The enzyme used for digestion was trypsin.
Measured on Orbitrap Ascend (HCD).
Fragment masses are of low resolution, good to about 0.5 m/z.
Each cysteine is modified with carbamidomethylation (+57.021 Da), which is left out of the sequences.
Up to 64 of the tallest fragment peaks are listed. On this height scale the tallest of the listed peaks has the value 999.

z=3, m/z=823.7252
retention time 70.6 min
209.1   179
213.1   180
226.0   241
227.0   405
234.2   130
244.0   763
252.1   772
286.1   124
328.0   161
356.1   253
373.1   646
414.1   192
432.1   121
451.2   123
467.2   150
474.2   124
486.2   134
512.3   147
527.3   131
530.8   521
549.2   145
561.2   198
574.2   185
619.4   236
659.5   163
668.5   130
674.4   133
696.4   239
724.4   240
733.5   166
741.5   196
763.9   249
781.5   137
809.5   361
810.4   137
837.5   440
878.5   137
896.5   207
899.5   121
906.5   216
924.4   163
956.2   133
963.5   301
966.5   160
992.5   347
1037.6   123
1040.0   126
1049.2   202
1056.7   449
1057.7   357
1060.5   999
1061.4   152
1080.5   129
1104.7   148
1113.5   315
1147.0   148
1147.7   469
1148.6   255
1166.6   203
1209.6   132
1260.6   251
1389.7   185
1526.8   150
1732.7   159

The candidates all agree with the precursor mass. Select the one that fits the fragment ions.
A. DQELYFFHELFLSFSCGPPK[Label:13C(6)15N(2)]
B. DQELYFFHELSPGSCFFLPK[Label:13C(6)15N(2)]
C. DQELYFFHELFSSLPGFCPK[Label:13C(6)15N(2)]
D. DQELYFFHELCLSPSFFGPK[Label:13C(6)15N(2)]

Select B (DQELYFFHELSPGSCFFLPK[Label:13C(6)15N(2)]). Matching the b and y ions to the spectrum gives 17 for A, 22 for B, 19 for C and 17 for D.

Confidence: firm, 99%
Peak assignments:
* 1060.5 = y9
* 252.1 = y2
* 244.0 = b2
* 373.1 = b3
* 530.8 = y9^2
* 1147.7 = y10
* 837.5 = y14^2
* 227.0 = b2-NH3
* 992.5 = y16^2
* 1113.5 = y18^2
* 963.5 = y8
* 1148.6 = y10+i
* 356.1 = b3-NH3
* 1260.6 = y11
* 763.9 = y13^2
* 226.0 = b2-H2O
* 696.4 = b11-H2O^2
* 906.5 = y7
* 1049.2 = y17^2
* 574.2 = y10^2
* 1389.7 = y12
* 659.5 = y5
* 1061.4 = y9+i
* 1526.8 = y13
* 1104.7 = y18-H2O^2
* 512.3 = y4
* 486.2 = b4
* 1209.6 = b9
* 234.2 = y2-H2O
* 1080.5 = b8
* 1040.0 = y17-H2O^2